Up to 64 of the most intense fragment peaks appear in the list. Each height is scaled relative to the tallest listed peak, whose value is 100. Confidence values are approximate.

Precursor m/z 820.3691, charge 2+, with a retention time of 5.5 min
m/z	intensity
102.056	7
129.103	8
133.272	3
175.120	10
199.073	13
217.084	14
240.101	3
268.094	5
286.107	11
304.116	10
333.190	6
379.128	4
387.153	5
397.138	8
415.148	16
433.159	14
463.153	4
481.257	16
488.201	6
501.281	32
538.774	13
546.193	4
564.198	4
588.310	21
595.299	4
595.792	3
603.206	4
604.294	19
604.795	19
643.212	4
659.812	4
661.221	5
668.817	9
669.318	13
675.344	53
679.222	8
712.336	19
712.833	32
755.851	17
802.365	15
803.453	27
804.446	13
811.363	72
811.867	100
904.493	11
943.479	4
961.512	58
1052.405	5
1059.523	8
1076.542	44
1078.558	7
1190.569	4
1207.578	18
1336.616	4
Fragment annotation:
y1 175.120
y3 333.190
y5 501.281
y6 588.310
y7 675.344
y8 803.453
y9 904.493
y10 961.512
y10^2 481.257
y11 1076.542
y11^2 538.774
y12 1207.578
y12^2 604.294
y13 1336.616
y13^2 668.817
y14^2 712.336
y15^2 755.851
b2 217.084
b3 304.116
b4 433.159
b5 564.198
b6 679.222
y11-NH3 1059.523
y12-NH3 1190.569
y13-H2O^2 659.812
b2-H2O 199.073
b3-H2O 286.107
b4-H2O 415.148
b5-H2O 546.193
b6-H2O 661.221
a1 102.056
parent-H2O^2 811.363
parent-NH3^2 811.867
internal SEMD 463.153
y12^2+i 604.795
y13^2+i 669.318
y14^2+i 712.833
Potential peptides:
1. ESSEMDGTKSSPAGTR (confident, 99%)
Mods: none | Molecular formula: C63H106N20O29S | Calculated monoisotopic mass: 1638.7155 Da | Error: +4.9 ppm | Backbone bonds with an ion: 13 of 15 | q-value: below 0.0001 | Protein match: UPF0251 protein DEACI_1024 (DEACI_1024, A0A8S0WWQ1) | Location: 177-192 | Species: Acididesulfobacillus acetoxydans | Residues the ladder does not order: P12-A13, G14-T15

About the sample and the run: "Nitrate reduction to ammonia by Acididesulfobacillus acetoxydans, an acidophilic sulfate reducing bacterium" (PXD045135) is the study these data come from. The sample was obtained from Acididesulfobacillus acetoxydans. Sample details: strain: DSM 29876; material: cells; medium: anoxic basal medium with glycerol and yeast extract; time: mid-exponential phase; treatment: sulfate as electron acceptor (20 mM sulfate). Cleavage enzyme: trypsin. Spectra were acquired by HCD fragmentation; the instrument was Orbitrap Exploris 480.